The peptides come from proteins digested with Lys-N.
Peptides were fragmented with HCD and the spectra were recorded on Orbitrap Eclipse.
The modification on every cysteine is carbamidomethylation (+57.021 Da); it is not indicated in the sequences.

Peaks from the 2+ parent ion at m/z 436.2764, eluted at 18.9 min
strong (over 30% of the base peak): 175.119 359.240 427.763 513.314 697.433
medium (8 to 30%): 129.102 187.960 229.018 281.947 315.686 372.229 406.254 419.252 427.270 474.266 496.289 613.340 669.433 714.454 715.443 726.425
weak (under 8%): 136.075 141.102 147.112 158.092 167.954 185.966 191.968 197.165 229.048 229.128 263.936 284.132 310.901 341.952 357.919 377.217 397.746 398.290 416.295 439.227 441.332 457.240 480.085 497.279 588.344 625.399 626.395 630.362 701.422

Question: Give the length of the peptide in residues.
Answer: Peptide length = 7 residues.

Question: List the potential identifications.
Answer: KLRDIAR
Confidence: very strong

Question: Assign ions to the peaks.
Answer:
158.092	y1-NH3
175.119	y1
229.128	y2-NH3
315.686	y5^2
359.240	y3
372.229	y6^2
398.290	b3
427.270	parent-H2O^2
427.763	parent-NH3^2
457.240	y4-NH3
474.266	y4
496.289	b4-NH3
513.314	b4
613.340	y5-NH3
626.395	b5
630.362	y5
697.433	b6
726.425	y6-NH3